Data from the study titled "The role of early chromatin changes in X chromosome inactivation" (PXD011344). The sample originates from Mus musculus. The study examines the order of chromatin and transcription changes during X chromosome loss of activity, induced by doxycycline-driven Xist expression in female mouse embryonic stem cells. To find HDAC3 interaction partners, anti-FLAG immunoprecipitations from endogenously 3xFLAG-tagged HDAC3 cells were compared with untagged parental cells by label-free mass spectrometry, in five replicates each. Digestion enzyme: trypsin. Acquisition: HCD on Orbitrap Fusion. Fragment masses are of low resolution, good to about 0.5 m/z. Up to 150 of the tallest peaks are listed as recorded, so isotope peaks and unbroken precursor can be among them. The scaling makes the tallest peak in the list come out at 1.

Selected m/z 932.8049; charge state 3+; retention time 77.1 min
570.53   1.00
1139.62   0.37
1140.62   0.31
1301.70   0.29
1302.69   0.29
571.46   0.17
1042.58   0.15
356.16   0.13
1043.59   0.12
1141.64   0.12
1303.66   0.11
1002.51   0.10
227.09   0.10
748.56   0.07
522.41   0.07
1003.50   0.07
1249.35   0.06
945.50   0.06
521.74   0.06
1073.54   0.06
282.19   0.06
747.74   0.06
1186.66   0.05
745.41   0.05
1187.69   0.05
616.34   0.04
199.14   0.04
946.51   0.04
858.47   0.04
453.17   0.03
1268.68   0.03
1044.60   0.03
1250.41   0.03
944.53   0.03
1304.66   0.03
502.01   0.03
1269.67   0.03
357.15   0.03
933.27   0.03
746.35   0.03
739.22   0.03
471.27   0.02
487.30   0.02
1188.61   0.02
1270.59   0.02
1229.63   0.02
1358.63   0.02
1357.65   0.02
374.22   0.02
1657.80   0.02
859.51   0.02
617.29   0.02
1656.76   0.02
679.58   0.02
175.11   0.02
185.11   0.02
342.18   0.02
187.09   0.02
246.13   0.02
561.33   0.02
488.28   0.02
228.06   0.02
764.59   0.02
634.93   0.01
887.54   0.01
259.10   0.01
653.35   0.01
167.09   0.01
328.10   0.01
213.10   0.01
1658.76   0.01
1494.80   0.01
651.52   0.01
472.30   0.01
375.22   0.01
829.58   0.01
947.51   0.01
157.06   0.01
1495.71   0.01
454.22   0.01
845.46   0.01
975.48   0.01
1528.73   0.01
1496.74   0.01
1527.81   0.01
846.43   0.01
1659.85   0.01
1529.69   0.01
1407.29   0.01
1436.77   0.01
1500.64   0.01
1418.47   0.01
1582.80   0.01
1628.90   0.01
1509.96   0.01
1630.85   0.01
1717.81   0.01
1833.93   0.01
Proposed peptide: VSIPERYVELDPEEPPSLEELQAR at M+1
Confidence: 40%
Could also be: VSIPERYVELDPEEPPSLEELQ[Deamidated]AR (prob. 10%)
The extra dalton could be deamidation or an isotope peak.
Fragment annotation for the first candidate:
199.14: b4++
282.19: b3-H2O
356.16: y3-H2O
357.15: y3-H2O iso1
487.30: y4
521.74: y9++
570.53: y10++
616.34: y5
617.29: y5 iso1
745.41: y6
746.35: y6 iso1
747.74: y13++
858.47: y7
859.51: y7 iso1
944.53: b8
945.50: y8
946.51: y8 iso1
1042.58: y9
1043.59: y9 iso1
1073.54: b9
1139.62: y10
1140.62: y10 iso1
1186.66: b10
1187.69: b10 iso1
1268.68: y11
1269.67: y11 iso1
1301.70: b11
1302.69: b11 iso1
1494.80: y13
1495.71: y13 iso1
1527.81: b13
1528.73: b13 iso1